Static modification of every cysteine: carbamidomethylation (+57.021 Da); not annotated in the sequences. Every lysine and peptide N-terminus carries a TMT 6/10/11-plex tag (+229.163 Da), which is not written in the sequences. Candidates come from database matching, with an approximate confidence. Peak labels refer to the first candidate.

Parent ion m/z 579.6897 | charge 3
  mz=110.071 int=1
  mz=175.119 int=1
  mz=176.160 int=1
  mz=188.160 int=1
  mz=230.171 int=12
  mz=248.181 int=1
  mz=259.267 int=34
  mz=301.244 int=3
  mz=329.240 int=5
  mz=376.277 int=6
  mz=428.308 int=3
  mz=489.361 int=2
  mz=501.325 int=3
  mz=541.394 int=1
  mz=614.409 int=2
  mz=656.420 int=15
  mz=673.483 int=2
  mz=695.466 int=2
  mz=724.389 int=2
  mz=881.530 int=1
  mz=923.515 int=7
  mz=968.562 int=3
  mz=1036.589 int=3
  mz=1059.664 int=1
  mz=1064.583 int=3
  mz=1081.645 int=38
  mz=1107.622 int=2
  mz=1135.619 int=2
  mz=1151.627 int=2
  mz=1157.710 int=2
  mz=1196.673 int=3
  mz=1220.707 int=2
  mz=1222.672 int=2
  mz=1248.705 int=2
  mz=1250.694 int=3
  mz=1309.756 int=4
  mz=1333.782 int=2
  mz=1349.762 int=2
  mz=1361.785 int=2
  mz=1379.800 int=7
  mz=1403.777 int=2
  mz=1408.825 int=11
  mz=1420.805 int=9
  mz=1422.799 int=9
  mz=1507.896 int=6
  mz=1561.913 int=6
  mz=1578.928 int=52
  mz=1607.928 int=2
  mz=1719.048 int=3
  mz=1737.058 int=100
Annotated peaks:
1737.058 prec+
1081.645 y8+
656.420 b4+
230.171 intact tag
1408.825 y11+
376.277 y1+
329.240 b1+
1309.756 y10+
1064.583 b8+
968.562 y7+
1036.589 a8+
428.308 b2+
1196.673 y9+
301.244 a1+
673.483 y4+
1220.707 a10+
1248.705 b10+
489.361 y2+
1135.619 b9+
1107.622 a9+
1361.785 b11+
881.530 y6+
541.394 b3+
Best candidate: VVLDISGEALLK and a sodium ion in place of a proton (+21.982 Da), position not fixed by the fragments
Match confidence: 90%
Source protein: 1-phosphofructokinase (fruK, O31714) | Location: 158-169 | Species: Bacillus subtilis | Measured neutral mass: 1736.047 Da

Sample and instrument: Source species: Bacillus subtilis PY79. Proteolysis: trypsin. MS instrument: Orbitrap Fusion.